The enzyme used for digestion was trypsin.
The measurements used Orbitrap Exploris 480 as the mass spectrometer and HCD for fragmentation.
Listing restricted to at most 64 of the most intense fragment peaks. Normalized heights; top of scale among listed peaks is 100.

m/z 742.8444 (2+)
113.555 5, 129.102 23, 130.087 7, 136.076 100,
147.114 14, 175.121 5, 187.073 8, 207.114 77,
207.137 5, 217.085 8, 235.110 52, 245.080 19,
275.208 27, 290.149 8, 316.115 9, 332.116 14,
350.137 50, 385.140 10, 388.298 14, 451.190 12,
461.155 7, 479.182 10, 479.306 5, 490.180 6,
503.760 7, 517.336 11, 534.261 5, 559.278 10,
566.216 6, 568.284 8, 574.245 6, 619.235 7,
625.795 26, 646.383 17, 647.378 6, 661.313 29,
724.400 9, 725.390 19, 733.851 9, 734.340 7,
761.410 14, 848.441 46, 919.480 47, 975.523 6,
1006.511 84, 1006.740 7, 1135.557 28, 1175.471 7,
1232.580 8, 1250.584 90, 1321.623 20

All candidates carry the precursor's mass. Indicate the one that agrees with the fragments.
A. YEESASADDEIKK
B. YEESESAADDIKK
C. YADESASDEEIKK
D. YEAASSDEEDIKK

The answer is C, YADESASDEEIKK. Matched b and y ions: 6 for A, 5 for B, 20 for C and 6 for D.

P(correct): 99%
Peak identities:
129.10 → y1-H2O+
130.09 → y1-NH3+
136.08 → Y immonium
147.11 → y1+
187.07 → int AD
207.11 → a2+
217.09 → int ES
235.11 → b2+
245.08 → int DE
275.21 → y2+
316.12 → int ADE
350.14 → b3+
388.30 → y3+
461.16 → int SDEE
479.18 → b4+
503.76 → y9++
517.34 → y4+
559.28 → y10-H2O++
566.22 → b5+
568.28 → y10++
619.24 → b6-H2O+
625.80 → y11++
646.38 → y5+
661.31 → y12++
734.34 → precursor-NH3++
761.41 → y6+
848.44 → y7+
919.48 → y8+
1006.51 → y9+
1135.56 → y10+
1232.58 → y11-H2O+
1250.58 → y11+
1321.62 → y12+